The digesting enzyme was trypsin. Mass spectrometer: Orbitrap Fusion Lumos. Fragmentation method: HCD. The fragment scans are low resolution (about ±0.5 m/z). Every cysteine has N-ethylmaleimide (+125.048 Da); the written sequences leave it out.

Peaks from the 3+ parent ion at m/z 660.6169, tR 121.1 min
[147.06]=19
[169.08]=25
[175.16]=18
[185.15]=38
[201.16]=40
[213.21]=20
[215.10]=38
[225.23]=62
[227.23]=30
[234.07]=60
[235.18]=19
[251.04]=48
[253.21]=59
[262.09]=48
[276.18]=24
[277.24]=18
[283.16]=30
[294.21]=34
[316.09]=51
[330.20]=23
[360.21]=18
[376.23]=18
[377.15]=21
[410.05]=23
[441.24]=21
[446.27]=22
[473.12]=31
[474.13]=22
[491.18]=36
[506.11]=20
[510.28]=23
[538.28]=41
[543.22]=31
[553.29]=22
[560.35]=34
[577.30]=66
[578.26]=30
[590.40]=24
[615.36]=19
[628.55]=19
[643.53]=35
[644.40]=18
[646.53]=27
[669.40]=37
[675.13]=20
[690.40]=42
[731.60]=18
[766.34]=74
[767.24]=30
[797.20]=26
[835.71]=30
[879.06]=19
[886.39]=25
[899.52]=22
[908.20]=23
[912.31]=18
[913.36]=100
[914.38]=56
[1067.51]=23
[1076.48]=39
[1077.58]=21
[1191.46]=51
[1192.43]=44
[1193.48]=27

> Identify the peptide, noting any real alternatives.
NFDEALVDYFCDEFK 99%

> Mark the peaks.
ion	m/z
y1	147.06
a2	234.07
b2	262.09
y2-18	276.18
y2	294.21
b3-17	360.21
b3	377.15
b4	506.11
y4	538.28
b5	577.30
b5 M+1	578.26
b6	690.40
y5	766.34
y5 M+1	767.24
b8-18	886.39
y6	913.36
y6 M+1	914.38
b9	1067.51
y7	1076.48
y7 M+1	1077.58
y8	1191.46
y8 M+1	1192.43

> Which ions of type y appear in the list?
y1, y2, y4, y5, y6, y7 and y8.

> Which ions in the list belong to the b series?
b2, b3, b4, b5, b6 and b9.